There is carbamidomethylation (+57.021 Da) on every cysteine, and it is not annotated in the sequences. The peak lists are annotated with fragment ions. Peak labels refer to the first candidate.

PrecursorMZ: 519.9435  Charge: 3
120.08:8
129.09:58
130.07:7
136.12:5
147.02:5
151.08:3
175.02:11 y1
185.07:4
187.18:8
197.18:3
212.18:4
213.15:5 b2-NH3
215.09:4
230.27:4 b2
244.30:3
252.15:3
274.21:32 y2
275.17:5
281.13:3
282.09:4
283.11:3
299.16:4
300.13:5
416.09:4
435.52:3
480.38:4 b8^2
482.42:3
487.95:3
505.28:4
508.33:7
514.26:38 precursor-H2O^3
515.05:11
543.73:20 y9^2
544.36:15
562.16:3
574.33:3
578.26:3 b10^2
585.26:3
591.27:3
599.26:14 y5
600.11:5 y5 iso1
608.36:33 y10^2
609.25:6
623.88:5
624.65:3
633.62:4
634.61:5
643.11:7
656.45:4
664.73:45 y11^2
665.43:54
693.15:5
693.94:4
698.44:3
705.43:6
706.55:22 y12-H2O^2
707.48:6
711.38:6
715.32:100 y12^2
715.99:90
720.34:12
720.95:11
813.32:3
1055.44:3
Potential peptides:
1) KTLEGCNRPVEVR: 99%
Mods: only the fixed ones
Molecular formula: C64H112N22O21S
Monoisotopic mass: 1556.8093 Da
Error: -0.4 ppm
Matched intensity: 43%
Measured neutral mass: 1556.809 Da
Stretches of unproven order: G5-R8, P9-V10

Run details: Sample organism: Plasmodium berghei anka. Experimental condition: strain: ANKA. Fragment tolerance: 0.5 m/z.